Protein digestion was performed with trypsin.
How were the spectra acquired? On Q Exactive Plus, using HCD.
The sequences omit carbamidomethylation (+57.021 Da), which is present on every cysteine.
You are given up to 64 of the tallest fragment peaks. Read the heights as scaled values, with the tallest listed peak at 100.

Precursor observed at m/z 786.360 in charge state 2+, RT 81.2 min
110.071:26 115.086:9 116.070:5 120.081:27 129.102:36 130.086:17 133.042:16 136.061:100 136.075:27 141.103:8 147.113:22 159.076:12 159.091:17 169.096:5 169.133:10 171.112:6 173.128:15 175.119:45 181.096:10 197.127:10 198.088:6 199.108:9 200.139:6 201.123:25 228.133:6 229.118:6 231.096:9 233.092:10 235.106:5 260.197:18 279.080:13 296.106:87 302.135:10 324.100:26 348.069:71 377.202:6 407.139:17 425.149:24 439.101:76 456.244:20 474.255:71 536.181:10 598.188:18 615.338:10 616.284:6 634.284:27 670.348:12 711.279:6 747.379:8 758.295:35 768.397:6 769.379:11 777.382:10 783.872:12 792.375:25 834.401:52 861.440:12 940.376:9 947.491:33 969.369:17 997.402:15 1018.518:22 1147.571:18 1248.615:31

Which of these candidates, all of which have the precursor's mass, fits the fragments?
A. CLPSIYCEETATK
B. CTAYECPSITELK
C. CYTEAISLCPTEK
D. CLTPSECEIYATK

The peptide is CYTEAISLCPTEK (C). Ion types: b and y; matched: 1 for A, 4 for B, 12 for C and 1 for D.

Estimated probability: 99%
Peaks accounted for: 296.106 [a2]; 474.255 [y4]; 834.401 [y7]; 129.102 [y1-H2O]; 947.491 [y8]; 1248.615 [y11]; 136.075 [imm. Y]; 634.284 [y5]; 324.100 [b2]; 425.149 [b3]; 147.113 [y1]; 1018.518 [y9]; 456.244 [y4-H2O]; 1147.571 [y10]; 130.086 [y1-NH3]; 407.139 [b3-H2O]; 133.042 [a1]; 302.135 [int TEA]; 536.181 [b4-H2O]; 747.379 [y6]; 377.202 [y3]